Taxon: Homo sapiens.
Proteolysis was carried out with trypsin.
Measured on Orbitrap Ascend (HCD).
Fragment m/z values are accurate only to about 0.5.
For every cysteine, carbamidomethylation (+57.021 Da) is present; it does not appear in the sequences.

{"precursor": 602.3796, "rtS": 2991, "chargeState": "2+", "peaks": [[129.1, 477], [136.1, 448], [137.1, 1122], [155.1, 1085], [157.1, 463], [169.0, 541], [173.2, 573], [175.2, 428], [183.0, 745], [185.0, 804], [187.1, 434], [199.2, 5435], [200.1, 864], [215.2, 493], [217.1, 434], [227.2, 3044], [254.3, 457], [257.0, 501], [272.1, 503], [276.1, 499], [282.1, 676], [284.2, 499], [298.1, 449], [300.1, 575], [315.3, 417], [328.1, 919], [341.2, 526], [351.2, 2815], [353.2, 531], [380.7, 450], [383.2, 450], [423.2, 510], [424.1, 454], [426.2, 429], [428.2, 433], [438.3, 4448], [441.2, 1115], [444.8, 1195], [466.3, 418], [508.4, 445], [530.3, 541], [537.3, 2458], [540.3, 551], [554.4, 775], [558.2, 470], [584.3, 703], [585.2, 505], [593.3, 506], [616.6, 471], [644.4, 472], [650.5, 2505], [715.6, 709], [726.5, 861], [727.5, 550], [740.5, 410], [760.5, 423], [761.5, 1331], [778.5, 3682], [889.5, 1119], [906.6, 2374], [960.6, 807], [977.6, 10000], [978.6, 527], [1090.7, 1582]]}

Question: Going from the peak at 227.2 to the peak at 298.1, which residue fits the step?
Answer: Observed 70.9, residue mass 71.0, matched to alanine (A).

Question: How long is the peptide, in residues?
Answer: It contains 11 residues.

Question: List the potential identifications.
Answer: LLAQQLVSPVK[+8.0142]
Reliability: very strong

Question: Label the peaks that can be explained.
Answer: 137.1 is y1-H2O; 155.1 is y1; 199.2 is a2; 227.2 is b2; 254.3 is y2; 298.1 is b3; 351.2 is y3; 426.2 is b4; 438.3 is y4; 444.8 is y8-H2O++; 537.3 is y5; 554.4 is b5; 650.5 is y6; 760.5 is y7-H2O; 761.5 is y7-NH3; 778.5 is y7; 889.5 is y8-NH3; 906.6 is y8; 960.6 is y9-NH3; 977.6 is y9; 978.6 is y9 M+1; 1090.7 is y10

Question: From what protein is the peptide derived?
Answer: Malonyl-CoA-acyl carrier protein transacylase, mitochondrial (MCAT, Q8IVS2), residues 315 to 325.

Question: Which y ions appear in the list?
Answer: y1, y2, y3, y4, y5, y6, y7, y8, y9 and y10.

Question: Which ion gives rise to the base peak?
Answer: Peak at m/z 977.6, assigned y9: the last 9 residues (AQQLVSPVK), charge 1+.

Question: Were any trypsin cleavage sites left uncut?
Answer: Count: 0.